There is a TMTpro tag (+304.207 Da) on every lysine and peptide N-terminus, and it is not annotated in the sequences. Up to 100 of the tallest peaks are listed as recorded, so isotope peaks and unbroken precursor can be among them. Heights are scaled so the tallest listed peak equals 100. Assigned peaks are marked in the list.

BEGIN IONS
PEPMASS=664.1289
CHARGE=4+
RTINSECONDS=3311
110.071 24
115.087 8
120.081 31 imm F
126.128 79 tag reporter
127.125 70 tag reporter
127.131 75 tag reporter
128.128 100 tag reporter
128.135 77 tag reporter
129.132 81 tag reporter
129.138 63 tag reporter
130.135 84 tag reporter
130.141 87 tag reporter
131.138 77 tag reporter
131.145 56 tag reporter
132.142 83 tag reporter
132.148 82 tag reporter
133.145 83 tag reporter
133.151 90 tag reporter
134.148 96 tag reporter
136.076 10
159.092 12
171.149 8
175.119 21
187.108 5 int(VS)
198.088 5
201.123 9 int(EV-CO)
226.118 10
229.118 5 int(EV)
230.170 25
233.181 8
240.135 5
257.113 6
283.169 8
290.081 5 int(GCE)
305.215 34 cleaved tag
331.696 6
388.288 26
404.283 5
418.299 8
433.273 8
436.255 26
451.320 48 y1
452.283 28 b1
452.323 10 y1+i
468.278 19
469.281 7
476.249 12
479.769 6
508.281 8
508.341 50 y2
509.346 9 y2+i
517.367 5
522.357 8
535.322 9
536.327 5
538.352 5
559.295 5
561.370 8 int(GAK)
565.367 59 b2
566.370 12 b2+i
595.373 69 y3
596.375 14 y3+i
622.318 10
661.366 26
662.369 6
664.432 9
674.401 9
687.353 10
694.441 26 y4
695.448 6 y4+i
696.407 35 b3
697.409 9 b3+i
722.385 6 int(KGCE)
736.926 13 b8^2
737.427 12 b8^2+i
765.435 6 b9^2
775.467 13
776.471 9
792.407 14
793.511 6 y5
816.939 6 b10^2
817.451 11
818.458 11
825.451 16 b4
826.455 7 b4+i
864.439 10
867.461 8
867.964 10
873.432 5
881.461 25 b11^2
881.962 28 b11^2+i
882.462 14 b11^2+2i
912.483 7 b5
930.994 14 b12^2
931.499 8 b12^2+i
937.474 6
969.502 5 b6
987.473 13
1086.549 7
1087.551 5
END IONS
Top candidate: FIMESGAKGCEVVVSGK
Reliability: 99%
Other possibilities: n/a
Modified residues: only the fixed ones
Monoisotopic mass: 2652.4801 Da
Mass error: +2.4 ppm
Explained intensity: 79%
Bonds covered: 15 of 16
Protein's organism: Homo sapiens
Precursor neutral mass: 2652.486 Da
Stretches of unproven order: A7-K8

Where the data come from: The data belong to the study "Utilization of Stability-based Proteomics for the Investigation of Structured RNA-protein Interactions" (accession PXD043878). The specimen is from Homo sapiens. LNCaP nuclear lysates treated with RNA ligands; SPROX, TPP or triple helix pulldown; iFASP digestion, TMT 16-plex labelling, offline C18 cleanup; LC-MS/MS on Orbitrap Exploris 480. Conditions of this sample: strain: LNCaP; material: nuclear lysate. Proteolytic enzyme: trypsin. The mass spectrometer used was Orbitrap Exploris 480, with HCD as the fragmentation method.